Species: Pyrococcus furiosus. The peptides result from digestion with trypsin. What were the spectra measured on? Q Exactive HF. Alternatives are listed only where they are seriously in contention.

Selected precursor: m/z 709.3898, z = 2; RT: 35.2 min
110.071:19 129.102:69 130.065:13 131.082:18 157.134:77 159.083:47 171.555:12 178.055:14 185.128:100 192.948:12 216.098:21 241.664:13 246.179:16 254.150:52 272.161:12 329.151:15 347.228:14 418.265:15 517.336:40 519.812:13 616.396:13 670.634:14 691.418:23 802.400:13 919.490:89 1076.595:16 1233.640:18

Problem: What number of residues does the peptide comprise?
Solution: Peptide length = 15 residues.

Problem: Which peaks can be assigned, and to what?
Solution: 246.179 is y2, 347.228 is y3, 418.265 is y4, 517.336 is y5, 616.396 is y6, 919.490 is y9, 1233.640 is y13, 185.128 is b2, 272.161 is b3, 129.102 is y1-H2O, 254.150 is b3-H2O, 157.134 is a2, 216.098 is int. SAG

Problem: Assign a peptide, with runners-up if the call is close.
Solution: LASAGVGDMVVATVK
Conf.: secure
Competing matches: none close

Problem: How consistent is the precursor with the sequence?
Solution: m/z calculated: 709.3896. Resulting error: +0.3 ppm.

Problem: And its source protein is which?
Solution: Large ribosomal subunit protein uL14 (rpl14, Q8U009), residues 53 to 67.

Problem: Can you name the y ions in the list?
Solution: y2, y3, y4, y5, y6, y9 and y13.

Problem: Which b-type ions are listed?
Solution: b2 and b3.